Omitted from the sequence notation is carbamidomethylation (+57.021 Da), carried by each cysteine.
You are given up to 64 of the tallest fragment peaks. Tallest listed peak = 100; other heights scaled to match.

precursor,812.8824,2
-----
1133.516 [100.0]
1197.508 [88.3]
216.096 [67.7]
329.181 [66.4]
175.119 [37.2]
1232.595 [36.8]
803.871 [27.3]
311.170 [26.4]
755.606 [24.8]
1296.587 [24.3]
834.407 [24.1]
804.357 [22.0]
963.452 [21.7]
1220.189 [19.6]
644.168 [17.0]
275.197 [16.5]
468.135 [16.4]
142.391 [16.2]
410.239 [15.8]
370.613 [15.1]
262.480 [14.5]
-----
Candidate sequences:
- QSLVSM(+15.99)ENTNTTQR 90%
Mods: oxidation on M6
Calculated mass: 1623.7522 Da
Intensity explained: 75%
Organism: Phaeodactylum tricornutum
Observed mass: 1623.750 Da
Peaks accounted for: y10-CH4SO (1133.516), y10 (1197.508), b2 (216.096), b3 (329.181), y1 (175.119), precursor-H2O²⁺ (803.871), b3-H2O (311.170), y11 (1296.587), y7 (834.407), precursor-NH3²⁺ (804.357), y8 (963.452), b4-H2O (410.239)

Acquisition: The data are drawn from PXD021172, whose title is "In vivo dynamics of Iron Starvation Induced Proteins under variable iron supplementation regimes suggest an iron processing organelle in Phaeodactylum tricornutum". Sample origin: Phaeodactylum tricornutum. Sample details: material: cells. enzyme=trypsin. MS used: Q Exactive Plus.